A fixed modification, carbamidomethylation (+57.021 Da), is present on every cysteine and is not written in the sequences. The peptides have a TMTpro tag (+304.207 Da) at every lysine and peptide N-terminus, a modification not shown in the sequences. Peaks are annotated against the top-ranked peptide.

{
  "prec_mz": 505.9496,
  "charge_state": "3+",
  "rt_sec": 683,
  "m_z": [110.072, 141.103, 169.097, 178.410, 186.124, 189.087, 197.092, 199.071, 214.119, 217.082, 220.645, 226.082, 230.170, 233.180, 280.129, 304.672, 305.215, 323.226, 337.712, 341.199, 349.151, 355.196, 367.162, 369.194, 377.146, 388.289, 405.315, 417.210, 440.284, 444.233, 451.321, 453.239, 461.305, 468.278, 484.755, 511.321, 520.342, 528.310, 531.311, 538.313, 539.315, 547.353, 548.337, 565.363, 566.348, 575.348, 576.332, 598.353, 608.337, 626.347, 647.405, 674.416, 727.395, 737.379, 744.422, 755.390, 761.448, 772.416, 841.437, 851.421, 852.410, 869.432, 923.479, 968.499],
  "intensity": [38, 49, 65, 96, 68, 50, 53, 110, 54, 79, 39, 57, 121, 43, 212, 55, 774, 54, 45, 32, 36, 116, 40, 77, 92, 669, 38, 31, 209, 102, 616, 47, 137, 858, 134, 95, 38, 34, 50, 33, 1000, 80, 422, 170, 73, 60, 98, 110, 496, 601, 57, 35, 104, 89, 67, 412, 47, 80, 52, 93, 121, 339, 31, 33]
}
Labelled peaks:
169.10	internal VN(-17.03)-28
186.12	internal NV-28
189.09	internal SE-28
197.09	internal VN(-17.03)
199.07	internal SE-18
214.12	internal NV
217.08	internal SE
305.22	cleaved tag
440.28	a1
451.32	y1
468.28	b1
511.32	a2
531.31	y2-17
539.32	b2
548.34	y2
598.35	a3
608.34	b3-18
626.35	b3
647.41	y3
727.40	a4
737.38	b4-18
744.42	y4-17
755.39	b4
761.45	y4
841.44	a5
851.42	b5-18
852.41	b5-17
869.43	b5
968.50	b6
Best candidate: YASENVN(-17.03)K (likely)
Observed mass: 1514.827 Da

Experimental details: Material from Homo sapiens was analysed. Sample details: strain: HCT116; material: cell lysate; extract: soluble fraction after 48-58 °C heat gradient; multiplexed treatments: water control, O-acetyl-ADP-ribose, ADP-ribose, nicotinamide, NAD, AMP (1 mM each). Protein digestion was performed with trypsin. Spectra from Orbitrap Fusion Lumos, fragmentation method HCD.